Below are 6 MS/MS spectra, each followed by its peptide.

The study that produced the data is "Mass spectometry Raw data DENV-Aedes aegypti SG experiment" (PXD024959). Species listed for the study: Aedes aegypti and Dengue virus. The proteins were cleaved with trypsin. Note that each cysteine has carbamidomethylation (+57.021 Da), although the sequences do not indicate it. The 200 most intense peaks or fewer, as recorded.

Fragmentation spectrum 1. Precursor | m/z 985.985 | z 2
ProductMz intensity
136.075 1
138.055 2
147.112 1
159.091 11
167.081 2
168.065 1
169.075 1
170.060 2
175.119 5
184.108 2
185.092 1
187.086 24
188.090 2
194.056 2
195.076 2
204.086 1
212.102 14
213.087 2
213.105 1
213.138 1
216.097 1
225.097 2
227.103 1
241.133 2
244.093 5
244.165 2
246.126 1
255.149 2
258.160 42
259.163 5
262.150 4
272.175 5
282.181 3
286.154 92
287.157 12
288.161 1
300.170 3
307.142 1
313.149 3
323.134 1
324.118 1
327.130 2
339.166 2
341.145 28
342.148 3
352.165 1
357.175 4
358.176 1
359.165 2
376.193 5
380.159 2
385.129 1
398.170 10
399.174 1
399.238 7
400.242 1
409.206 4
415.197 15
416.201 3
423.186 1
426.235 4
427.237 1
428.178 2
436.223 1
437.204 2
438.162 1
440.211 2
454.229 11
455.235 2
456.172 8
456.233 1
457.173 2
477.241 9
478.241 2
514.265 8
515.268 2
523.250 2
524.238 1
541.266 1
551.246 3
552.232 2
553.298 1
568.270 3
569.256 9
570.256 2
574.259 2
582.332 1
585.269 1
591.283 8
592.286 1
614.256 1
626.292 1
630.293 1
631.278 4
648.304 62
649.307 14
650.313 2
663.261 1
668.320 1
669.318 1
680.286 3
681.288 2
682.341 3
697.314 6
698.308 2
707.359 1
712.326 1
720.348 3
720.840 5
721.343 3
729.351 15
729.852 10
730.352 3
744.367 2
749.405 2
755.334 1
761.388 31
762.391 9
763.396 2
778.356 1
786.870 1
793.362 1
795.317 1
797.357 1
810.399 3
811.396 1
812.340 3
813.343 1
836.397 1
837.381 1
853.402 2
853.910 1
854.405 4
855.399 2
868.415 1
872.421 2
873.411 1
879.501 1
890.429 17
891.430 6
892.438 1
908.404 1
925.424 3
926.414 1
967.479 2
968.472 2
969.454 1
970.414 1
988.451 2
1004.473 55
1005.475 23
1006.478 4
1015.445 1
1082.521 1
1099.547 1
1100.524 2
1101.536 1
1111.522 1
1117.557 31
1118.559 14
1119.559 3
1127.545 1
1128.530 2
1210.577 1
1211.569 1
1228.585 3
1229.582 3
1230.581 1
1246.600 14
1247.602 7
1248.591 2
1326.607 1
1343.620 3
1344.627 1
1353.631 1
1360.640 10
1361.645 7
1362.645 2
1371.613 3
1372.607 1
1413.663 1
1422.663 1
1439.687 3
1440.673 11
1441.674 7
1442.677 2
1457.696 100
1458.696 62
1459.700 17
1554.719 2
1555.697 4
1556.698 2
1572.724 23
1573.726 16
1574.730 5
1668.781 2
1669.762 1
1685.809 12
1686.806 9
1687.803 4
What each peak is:
- 159.09: Imm-W
- 175.12: y1
- 184.11: PN-CO internal
- 185.09: DP-CO internal
- 212.10: PN internal
- 213.09: DP internal
- 213.11: PN internal iso1
- 216.10: NT internal
- 244.09: NE internal
- 258.16: a2
- 259.16: a2 iso1
- 262.15: y2
- 272.18: WL-CO internal
- 286.15: b2
- 287.16: b2 iso1
- 288.16: b2 iso2
- 300.17: WL internal
- 323.13: PNE-H2O internal
- 327.13: DPN internal
- 339.17: NEI-H2O internal
- 341.15: PNE internal
- 342.15: PNE internal iso1
- 357.18: NEI internal
- 358.18: NEI internal iso1
- 359.17: y3-NH3
- 376.19: y3
- 399.24: b3
- 400.24: b3 iso1
- 415.20: WLD internal
- 416.20: WLD internal iso1
- 437.20: y8-NH3++
- 440.21: LDPN internal
- 454.23: PNEI internal
- 455.24: PNEI internal iso1
- 456.17: DPNE internal
- 457.17: DPNE internal iso1
- 477.24: y4
- 478.24: y4 iso1
- 514.27: b4
- 515.27: b4 iso1
- 568.27: PNEIN internal
- 574.26: y5-NH3
- 591.28: y5
- 592.29: y5 iso1
- 630.29: y6-H2O
- 631.28: y6-NH3
- 648.30: y6
- 649.31: y6 iso1
- 650.31: y6 iso2
- 697.31: PNEINE internal
- 720.35: y13-H2O++
- 720.84: y13-NH3++
- 721.34: y13-NH3++ iso1
- 729.35: y13++
- 729.85: y13++ iso1
- 730.35: y13++ iso2
- 744.37: y7-NH3
- 761.39: y7
- 762.39: y7 iso1
- 763.40: y7 iso2
- 778.36: y14-NH3++
- 786.87: y14++
- 836.40: b7-H2O
- 837.38: b7-NH3
- 854.41: b7
- 872.42: y8-H2O
- 873.41: y8-NH3
- 890.43: y8
- 891.43: y8 iso1
- 892.44: y8 iso2
- 967.48: b8
- 1004.47: y9
- 1005.48: y9 iso1
- 1006.48: y9 iso2
- 1099.55: y10-H2O
- 1100.52: y10-NH3
- 1101.54: y10-NH3 iso1
- 1117.56: y10
- 1118.56: y10 iso1
- 1119.56: y10 iso2
- 1210.58: b10
- 1228.59: y11-H2O
- 1229.58: y11-H2O iso1
- 1230.58: y11-H2O iso2
- 1246.60: y11
- 1247.60: y11 iso1
- 1343.62: y12-NH3
- 1344.63: y12-NH3 iso1
- 1360.64: y12
- 1361.65: y12 iso1
- 1362.65: y12 iso2
- 1439.69: y13-H2O
- 1440.67: y13-NH3
- 1441.67: y13-NH3 iso1
- 1442.68: y13-NH3 iso2
- 1457.70: y13
- 1458.70: y13 iso1
- 1459.70: y13 iso2
- 1554.72: y14-H2O
- 1555.70: y14-NH3
- 1556.70: y14-NH3 iso1
- 1572.72: y14
- 1573.73: y14 iso1
- 1574.73: y14 iso2
- 1668.78: y15-NH3
- 1685.81: y15
- 1686.81: y15 iso1
- 1687.80: y15 iso2
Interpretation: VWLDPNEINEIGNTNSR
Certainty: confident

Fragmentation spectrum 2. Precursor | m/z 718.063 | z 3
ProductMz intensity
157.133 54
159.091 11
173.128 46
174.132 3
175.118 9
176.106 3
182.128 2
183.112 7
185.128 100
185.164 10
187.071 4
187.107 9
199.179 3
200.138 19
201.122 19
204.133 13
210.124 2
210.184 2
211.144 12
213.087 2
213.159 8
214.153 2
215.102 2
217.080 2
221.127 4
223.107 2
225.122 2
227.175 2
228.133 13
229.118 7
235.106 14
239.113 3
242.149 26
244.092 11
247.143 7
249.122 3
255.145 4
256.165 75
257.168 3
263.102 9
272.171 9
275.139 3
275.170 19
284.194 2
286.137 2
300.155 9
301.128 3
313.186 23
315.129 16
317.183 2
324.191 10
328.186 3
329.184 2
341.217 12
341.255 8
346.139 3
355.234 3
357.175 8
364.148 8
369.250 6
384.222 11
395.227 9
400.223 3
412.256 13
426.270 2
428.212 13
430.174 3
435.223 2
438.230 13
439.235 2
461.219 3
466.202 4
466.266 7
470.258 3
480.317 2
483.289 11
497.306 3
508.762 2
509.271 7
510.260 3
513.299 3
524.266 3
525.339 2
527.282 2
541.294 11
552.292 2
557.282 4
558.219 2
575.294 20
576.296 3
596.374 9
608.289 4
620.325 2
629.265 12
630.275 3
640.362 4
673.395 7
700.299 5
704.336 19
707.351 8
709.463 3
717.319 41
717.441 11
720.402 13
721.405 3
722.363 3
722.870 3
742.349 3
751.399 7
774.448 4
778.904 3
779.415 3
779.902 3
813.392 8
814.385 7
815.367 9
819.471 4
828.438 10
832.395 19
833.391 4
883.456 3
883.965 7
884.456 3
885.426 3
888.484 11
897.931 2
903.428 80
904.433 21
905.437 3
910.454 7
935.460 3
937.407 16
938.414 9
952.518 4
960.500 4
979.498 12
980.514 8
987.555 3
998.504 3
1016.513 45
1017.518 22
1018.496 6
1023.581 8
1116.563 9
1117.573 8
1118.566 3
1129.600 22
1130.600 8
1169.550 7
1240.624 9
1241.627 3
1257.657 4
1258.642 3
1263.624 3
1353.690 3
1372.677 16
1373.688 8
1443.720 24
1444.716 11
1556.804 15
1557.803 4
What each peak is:
- 157.13: a2
- 185.13: b2
- 185.16: VL-CO internal
- 187.07: AD internal
- 187.11: y2-NH3
- 199.18: LI-CO internal
- 200.14: QV-CO internal
- 204.13: y2
- 213.16: VL internal
- 214.15: LQ-CO internal
- 227.18: LI internal
- 228.13: QV internal
- 235.11: YA internal
- 242.15: LQ internal
- 244.09: DQ internal
- 256.17: b3
- 257.17: b3 iso1
- 275.17: y3
- 284.19: VLA internal
- 300.16: LAD internal
- 301.13: HY internal
- 313.19: ALQ internal
- 315.13: ADQ internal
- 341.22: LQV internal
- 341.26: a4
- 355.23: QLI internal
- 357.18: DQL internal
- 369.25: b4
- 384.22: AALQ internal
- 412.26: ALQV internal
- 426.27: QLIA internal
- 428.21: LADQ internal
- 430.17: EHY internal
- 438.23: y4
- 439.24: y4 iso1
- 466.20: AQEH internal
- 470.26: DQLI internal
- 497.31: b5
- 508.76: y9++
- 575.29: y5
- 576.30: y5 iso1
- 596.37: b6
- 620.33: y11-H2O++
- 704.34: y6
- 709.46: b7
- 722.36: y13++
- 722.87: y13++ iso1
- 778.90: y14++
- 815.37: y7-NH3
- 828.44: y15++
- 832.40: y7
- 833.39: y7 iso1
- 883.46: y16-H2O++
- 885.43: y8-H2O
- 903.43: y8
- 904.43: y8 iso1
- 905.44: y8 iso2
- 998.50: y9-H2O
- 1016.51: y9
- 1017.52: y9 iso1
- 1023.58: b10
- 1129.60: y10
- 1130.60: y10 iso1
- 1240.62: y11-NH3
- 1241.63: y11-NH3 iso1
- 1257.66: y11
- 1372.68: y12
- 1373.69: y12 iso1
- 1443.72: y13
- 1444.72: y13 iso1
- 1556.80: y14
- 1557.80: y14 iso1
Interpretation: IAALQVLADQLIAQEHYAGK
Certainty: confident

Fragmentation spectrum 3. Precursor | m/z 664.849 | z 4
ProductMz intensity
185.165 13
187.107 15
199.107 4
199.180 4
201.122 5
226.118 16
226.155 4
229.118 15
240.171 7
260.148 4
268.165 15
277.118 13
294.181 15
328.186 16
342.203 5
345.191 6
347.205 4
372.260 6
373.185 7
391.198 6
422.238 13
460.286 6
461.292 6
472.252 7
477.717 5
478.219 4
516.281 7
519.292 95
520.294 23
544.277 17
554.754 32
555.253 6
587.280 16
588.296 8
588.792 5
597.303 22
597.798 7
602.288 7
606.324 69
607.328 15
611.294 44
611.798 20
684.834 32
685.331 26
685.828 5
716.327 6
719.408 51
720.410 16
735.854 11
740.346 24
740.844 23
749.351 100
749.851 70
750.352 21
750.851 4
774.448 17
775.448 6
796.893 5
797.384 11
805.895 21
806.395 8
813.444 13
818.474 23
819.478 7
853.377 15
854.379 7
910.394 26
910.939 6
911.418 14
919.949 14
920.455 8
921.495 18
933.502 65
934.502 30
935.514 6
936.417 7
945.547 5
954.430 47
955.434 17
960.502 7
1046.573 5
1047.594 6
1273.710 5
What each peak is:
- 199.11: TP internal
- 201.12: SL internal
- 226.12: PGA internal
- 229.12: LD internal
- 260.15: y5++
- 268.17: PGI internal
- 277.12: FE internal
- 294.18: y2
- 328.19: IDV internal
- 342.20: IID internal
- 347.21: y3-H2O
- 373.19: PGAF internal
- 422.24: y4
- 472.25: b4
- 477.72: b8++
- 478.22: b8++ iso1
- 519.29: y5
- 520.29: y5 iso1
- 544.28: PGIFE internal
- 554.75: b10++
- 555.25: b10++ iso1
- 587.28: b5
- 602.29: b11-H2O++
- 606.32: y6
- 607.33: y6 iso1
- 611.29: b11++
- 611.80: b11++ iso1
- 684.83: b12++
- 685.33: b12++ iso1
- 685.83: b12++ iso2
- 716.33: b6
- 719.41: y7
- 720.41: y7 iso1
- 740.35: b13-H2O++
- 740.84: b13-H2O++ iso1
- 749.35: b13++
- 749.85: b13++ iso1
- 750.35: b13++ iso2
- 750.85: b13++ iso3
- 796.89: b14-H2O++
- 797.38: b14-NH3++
- 805.90: b14++
- 806.40: b14++ iso1
- 818.47: y8
- 819.48: y8 iso1
- 853.38: b7
- 854.38: b7 iso1
- 910.94: b16-H2O++
- 919.95: b16++
- 920.46: b16++ iso1
- 933.50: y9
- 934.50: y9 iso1
- 935.51: y9 iso2
- 936.42: b8-H2O
- 954.43: b8
- 955.43: b8 iso1
Interpretation: RSLDDEHTPGIFEIIDVLSPGAFK
Certainty: confident

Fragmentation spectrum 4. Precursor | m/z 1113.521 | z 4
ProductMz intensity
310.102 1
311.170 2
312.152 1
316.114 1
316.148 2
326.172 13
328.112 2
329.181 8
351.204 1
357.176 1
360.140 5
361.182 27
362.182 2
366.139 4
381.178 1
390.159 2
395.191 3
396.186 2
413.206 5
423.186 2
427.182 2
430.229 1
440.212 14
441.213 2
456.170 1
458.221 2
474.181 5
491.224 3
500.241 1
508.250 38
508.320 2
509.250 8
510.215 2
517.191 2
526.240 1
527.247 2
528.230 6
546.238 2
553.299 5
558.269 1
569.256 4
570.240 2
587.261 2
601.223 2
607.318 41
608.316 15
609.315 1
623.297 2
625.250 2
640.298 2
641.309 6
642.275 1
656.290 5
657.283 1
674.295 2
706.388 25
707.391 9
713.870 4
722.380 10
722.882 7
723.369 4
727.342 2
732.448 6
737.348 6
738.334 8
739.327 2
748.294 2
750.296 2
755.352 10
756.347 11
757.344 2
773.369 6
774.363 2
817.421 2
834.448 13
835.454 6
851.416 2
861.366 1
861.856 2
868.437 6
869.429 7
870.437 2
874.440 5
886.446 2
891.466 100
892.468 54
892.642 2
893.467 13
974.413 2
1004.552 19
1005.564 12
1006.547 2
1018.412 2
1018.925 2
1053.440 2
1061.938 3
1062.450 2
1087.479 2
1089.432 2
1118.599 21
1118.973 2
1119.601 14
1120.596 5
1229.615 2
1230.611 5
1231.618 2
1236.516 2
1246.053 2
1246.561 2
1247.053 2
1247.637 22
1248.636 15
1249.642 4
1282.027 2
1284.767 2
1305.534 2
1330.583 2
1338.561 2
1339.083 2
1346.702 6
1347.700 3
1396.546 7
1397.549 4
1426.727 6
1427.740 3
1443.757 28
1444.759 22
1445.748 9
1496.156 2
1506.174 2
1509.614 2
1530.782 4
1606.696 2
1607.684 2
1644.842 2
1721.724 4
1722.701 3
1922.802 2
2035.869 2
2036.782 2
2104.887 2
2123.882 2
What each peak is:
- 311.17: b3-H2O
- 312.15: b3-NH3
- 316.11: DEA internal
- 316.15: ESV internal
- 326.17: PID internal
- 329.18: b3
- 357.18: ENL internal
- 360.14: TEE internal
- 361.18: y3
- 362.18: y3 iso1
- 430.23: a4
- 440.21: b4-H2O
- 441.21: b4-H2O iso1
- 458.22: b4
- 474.18: NTEE internal
- 491.22: y4-NH3
- 508.25: y4
- 509.25: y4 iso1
- 553.30: PVENL internal
- 569.26: b5-H2O
- 570.24: b5-NH3
- 587.26: b5
- 607.32: y5
- 608.32: y5 iso1
- 609.32: y5 iso2
- 656.29: b6-H2O
- 674.30: b6
- 706.39: y6
- 707.39: y6 iso1
- 713.87: y13-NH3++
- 722.38: y13++
- 722.88: y13++ iso1
- 755.35: b7-H2O
- 756.35: b7-NH3
- 757.34: b7-NH3 iso1
- 773.37: b7
- 817.42: y7-NH3
- 834.45: y7
- 835.45: y7 iso1
- 868.44: b8-H2O
- 869.43: b8-NH3
- 870.44: b8-NH3 iso1
- 874.44: y8-NH3
- 886.45: b8
- 891.47: y8
- 892.47: y8 iso1
- 893.47: y8 iso2
- 974.41: b24+++
- 1004.55: y9
- 1118.60: y10
- 1119.60: y10 iso1
- 1120.60: y10 iso2
- 1229.62: y11-H2O
- 1230.61: y11-NH3
- 1231.62: y11-NH3 iso1
- 1247.64: y11
- 1248.64: y11 iso1
- 1249.64: y11 iso2
- 1346.70: y12
- 1347.70: y12 iso1
- 1426.73: y13-NH3
- 1427.74: y13-NH3 iso1
- 1443.76: y13
- 1444.76: y13 iso1
- 1496.16: b25-NH3++
- 1530.78: y14
- 1644.84: y15
Interpretation: LNTEESVIPYEYHHFDFCPIDEANSPVENLGQVVFGER
Certainty: confident

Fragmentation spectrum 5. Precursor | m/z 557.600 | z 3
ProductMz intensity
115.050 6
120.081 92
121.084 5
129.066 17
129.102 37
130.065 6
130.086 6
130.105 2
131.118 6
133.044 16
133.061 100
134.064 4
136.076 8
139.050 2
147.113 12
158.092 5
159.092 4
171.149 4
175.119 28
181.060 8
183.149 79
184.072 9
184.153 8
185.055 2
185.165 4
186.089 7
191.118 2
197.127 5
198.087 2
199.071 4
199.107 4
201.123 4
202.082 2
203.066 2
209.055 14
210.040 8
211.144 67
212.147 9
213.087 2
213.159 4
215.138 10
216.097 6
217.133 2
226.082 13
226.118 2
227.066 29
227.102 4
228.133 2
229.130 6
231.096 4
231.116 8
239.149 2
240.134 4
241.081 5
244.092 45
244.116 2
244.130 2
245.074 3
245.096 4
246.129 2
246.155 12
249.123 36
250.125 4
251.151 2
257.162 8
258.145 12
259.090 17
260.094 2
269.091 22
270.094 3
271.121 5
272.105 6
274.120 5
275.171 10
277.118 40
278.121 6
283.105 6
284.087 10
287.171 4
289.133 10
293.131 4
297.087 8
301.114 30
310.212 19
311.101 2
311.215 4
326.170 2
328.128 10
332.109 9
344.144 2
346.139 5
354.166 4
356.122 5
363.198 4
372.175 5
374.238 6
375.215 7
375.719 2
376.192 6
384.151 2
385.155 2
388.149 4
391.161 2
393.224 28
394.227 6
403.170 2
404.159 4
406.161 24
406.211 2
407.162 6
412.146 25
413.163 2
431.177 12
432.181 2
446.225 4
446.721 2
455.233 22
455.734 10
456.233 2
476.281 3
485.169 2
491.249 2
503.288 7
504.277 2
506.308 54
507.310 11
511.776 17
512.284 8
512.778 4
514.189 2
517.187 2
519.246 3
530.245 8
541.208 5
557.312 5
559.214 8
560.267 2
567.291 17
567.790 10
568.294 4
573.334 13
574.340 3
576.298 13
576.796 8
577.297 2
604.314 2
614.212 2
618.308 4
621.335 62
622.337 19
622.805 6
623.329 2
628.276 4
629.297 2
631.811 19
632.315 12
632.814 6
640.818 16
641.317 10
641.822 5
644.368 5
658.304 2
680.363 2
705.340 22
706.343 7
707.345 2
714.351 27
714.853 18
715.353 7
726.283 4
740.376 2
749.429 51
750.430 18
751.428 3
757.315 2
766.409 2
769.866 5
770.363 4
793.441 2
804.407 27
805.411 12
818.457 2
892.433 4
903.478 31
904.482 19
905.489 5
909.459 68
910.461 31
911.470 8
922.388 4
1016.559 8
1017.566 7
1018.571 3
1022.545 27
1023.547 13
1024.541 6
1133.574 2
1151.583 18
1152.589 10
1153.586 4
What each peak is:
- 120.08: Imm-F
- 121.08: Imm-F iso1
- 133.04: Imm-C(cam)
- 158.09: y1-NH3
- 175.12: y1
- 216.10: a2
- 226.08: b2-H2O
- 227.07: b2-NH3
- 229.13: y2-NH3
- 231.10: EE-CO internal
- 241.08: EE-H2O internal
- 244.09: b2
- 244.13: KD internal
- 246.13: LC-CO internal
- 246.16: y2
- 249.12: FE-CO internal
- 250.13: FE-CO internal iso1
- 259.09: EE internal
- 260.09: EE internal iso1
- 274.12: LC internal
- 277.12: FE internal
- 278.12: FE internal iso1
- 289.13: CK internal
- 354.17: EEL-H2O internal
- 372.18: EEL internal
- 375.22: y6++
- 375.72: y6++ iso1
- 388.15: FEE-H2O internal
- 391.16: b3
- 393.22: y3
- 394.23: y3 iso1
- 404.16: CKD internal
- 406.16: FEE internal
- 407.16: FEE internal iso1
- 446.23: y7-H2O++
- 446.72: y7-NH3++
- 455.23: y7++
- 455.73: y7++ iso1
- 456.23: y7++ iso2
- 504.28: KDLF internal
- 506.31: y4
- 507.31: y4 iso1
- 511.78: y8++
- 519.25: FEEL internal
- 567.29: y9-H2O++
- 567.79: y9-H2O++ iso1
- 568.29: y9-H2O++ iso2
- 576.30: y9++
- 576.80: y9++ iso1
- 577.30: y9++ iso2
- 621.34: y5
- 622.34: y5 iso1
- 631.81: y10-H2O++
- 632.32: y10-H2O++ iso1
- 632.81: y10-H2O++ iso2
- 640.82: y10++
- 641.32: y10++ iso1
- 641.82: y10++ iso2
- 705.34: y11-H2O++
- 714.35: y11++
- 714.85: y11++ iso1
- 715.35: y11++ iso2
- 749.43: y6
- 750.43: y6 iso1
- 751.43: y6 iso2
- 769.87: y12-NH3++
- 770.36: y12-NH3++ iso1
- 892.43: y7-NH3
- 909.46: y7
- 910.46: y7 iso1
- 911.47: y7 iso2
- 1022.55: y8
- 1023.55: y8 iso1
- 1024.54: y8 iso2
- 1133.57: y9-H2O
- 1151.58: y9
- 1152.59: y9 iso1
- 1153.59: y9 iso2
Interpretation: DQFEELCKDLFAR
Certainty: confident

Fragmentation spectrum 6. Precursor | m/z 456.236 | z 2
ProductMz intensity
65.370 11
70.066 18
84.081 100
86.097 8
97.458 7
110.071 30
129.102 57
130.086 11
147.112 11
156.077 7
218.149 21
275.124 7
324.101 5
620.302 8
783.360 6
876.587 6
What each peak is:
- 84.08: Imm-K-NH3
- 86.10: Imm-L/I
- 129.10: y1-H2O
- 130.09: y1-NH3
- 147.11: y1
- 218.15: y2
- 620.30: y5
- 783.36: y6
Interpretation: KYCIEAK
Certainty: confident